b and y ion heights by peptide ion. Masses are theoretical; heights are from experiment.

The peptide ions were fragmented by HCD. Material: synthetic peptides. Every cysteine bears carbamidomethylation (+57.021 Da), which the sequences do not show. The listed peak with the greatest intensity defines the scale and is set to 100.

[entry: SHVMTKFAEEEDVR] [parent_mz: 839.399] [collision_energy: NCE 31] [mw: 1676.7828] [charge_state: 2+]
      M/Z Rel. Int. annotation
=============================
   175.12       8.0        y1
   225.10     100.0        b2
   274.19      86.0        y2
   324.17      92.0        b3
   389.21       5.0        y3
   455.21      16.0        b4
   518.26       5.0        y4
   556.25      12.0        b5
   612.30       2.0     y10++
   647.30       8.0        y5
   677.82       2.0     y11++
   684.35      10.0        b6
   702.81       1.0     b12++
   727.35      19.0     y12++
   776.34      10.0        y6
   795.88       6.0     y13++
   831.42      13.0        b7
   847.38      26.0        y7
   902.46       4.0        b8
   994.45      45.0        y8
  1031.50       3.0        b9
  1122.54      24.0        y9
  1160.54       2.0       b10
  1223.59      36.0       y10
  1289.58       2.0       b11
  1354.63      51.0       y11
  1404.61      16.0       b12
  1453.70      21.0       y12

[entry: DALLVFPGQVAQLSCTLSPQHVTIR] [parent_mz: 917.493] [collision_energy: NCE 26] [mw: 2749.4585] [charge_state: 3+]
      M/Z Rel. Int. annotation
=============================
   175.12       4.1        y1
   187.07       8.2        b2
   300.16      54.1        b3
   389.25       3.1        y3
   413.24      47.9        b4
   469.26       1.0      y8++
   512.31      30.6        b5
   659.38      10.2        b6
   756.40       2.0     y13++
   850.49       6.1        y7
   855.95       3.1     y15++
   905.49       4.1     y16++
   937.52       4.1        y8
   969.51       2.0     y17++
   998.03       6.1     y18++
  1046.55     100.0     y19++
  1120.09      88.8     y20++
  1169.62      40.8     y21++
  1226.16      11.2     y22++

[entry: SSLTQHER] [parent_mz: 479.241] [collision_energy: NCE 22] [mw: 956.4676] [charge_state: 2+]
      M/Z Rel. Int. annotation
=============================
   175.07      19.0        b2
   175.12      17.0        y1
   288.16       9.0        b3
   304.16      20.0        y2
   335.67      25.0      y5++
   389.20      18.0        b4
   392.21      84.0      y6++
   435.73      38.0      y7++
   441.22      44.0        y3
   517.26       4.0        b5
   569.28      48.0        y4
   654.32      13.0        b6
   670.33     100.0        y5
   783.41      32.0        y6

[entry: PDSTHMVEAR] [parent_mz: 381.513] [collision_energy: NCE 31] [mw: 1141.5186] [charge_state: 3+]
      M/Z Rel. Int. annotation
=============================
   175.12      36.0        y1
   213.09      16.0        b2
   246.16      69.0        y2
   269.62      14.0      b5++
   300.12       4.0        b3
   371.69      41.0      y6++
   375.20      41.0        y3
   401.17       3.0        b4
   422.21      10.0      y7++
   465.73       7.0      y8++
   474.27      72.0        y4
   523.24      15.0      y9++
   538.23      17.0        b5
   605.31     100.0        y5
   742.37      27.0        y6
   843.41       7.0        y7

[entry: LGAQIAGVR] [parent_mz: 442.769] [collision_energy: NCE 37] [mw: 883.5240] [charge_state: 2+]
      M/Z Rel. Int. annotation
=============================
   171.11      64.0        b2
   175.12      25.0        y1
   242.15      25.0        b3
   274.19       4.0        y2
   331.21      30.0        y3
   370.21      16.0        b4
   386.23       3.0      y8++
   402.25      94.0        y4
   483.29       5.0        b5
   515.33      89.0        y5
   643.39      46.0        y6
   714.43      27.0        y7
   771.45     100.0        y8

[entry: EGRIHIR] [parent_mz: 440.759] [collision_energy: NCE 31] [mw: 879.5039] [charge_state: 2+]
      M/Z Rel. Int. annotation
=============================
   175.12     100.0        y1
   288.20      24.0        y2
   297.16      12.0      b5++
   343.17      13.0        b3
   347.73       9.0      y5++
   376.24      83.0      y6++
   425.26      31.0        y3
   538.35      27.0        y4
   593.32      36.0        b5
   706.40      31.0        b6

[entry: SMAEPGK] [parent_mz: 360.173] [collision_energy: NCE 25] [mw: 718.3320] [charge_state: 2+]
      M/Z Rel. Int. annotation
=============================
   147.11       5.0        y1
   204.13       6.0        y2
   219.08      17.0        b2
   290.12       3.0        b3
   301.19     100.0        y3
   316.66       4.0      y6++
   430.23       5.0        y4
   501.27      66.0        y5
   632.31       7.0        y6

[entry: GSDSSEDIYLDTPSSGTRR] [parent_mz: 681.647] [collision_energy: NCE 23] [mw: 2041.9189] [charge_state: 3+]
      M/Z Rel. Int. annotation
=============================
   145.06      18.0        b2
   260.09      14.0        b3
   347.12      22.0        b4
   380.71       3.0      y7++
   431.23      19.0      y8++
   434.15       8.0        b5
   488.74       8.0      y9++
   545.29      14.0     y10++
   563.19       5.0        b6
   626.82      56.0     y11++
   678.22       3.0        b7
   683.36      25.0     y12++
   740.87      57.0     y13++
   791.31       7.0        b8
   805.39      70.0     y14++
   848.91     100.0     y15++
   861.45       3.0        y8
   892.43      76.0     y16++
   949.94      70.0     y17++

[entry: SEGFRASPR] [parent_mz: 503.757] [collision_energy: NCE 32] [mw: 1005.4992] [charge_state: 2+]
      M/Z Rel. Int. annotation
=============================
   175.12      34.0        y1
   217.08      29.0        b2
   272.17      14.0        y2
   274.10       9.0        b3
   359.20       8.0        y3
   395.72     100.0      y7++
   430.24      24.0        y4
   460.24       5.0      y8++
   577.27       8.0        b5
   735.34      13.0        b7

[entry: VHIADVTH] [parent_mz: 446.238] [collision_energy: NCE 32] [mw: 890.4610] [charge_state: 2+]
      M/Z Rel. Int. annotation
=============================
   156.08      99.0        y1
   237.13     100.0        b2
   257.12      51.0        y2
   350.22      19.0        b3
   356.19      11.0        y3
   396.70      51.0      y7++
   471.22      10.0        y4
   536.28      15.0        b5
   542.26      38.0        y5
   635.35       2.0        b6
   655.34      40.0        y6
   736.40       2.0        b7

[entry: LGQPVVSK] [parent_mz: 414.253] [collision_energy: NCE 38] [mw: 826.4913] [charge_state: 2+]
      M/Z Rel. Int. annotation
=============================
   147.11      44.0        y1
   171.11      36.0        b2
   234.14      97.0        y2
   265.17       5.0      y5++
   299.17       9.0        b3
   333.21      92.0        y3
   432.28      18.0        y4
   529.33     100.0        y5
   657.39       1.0        y6
   714.41      19.0        y7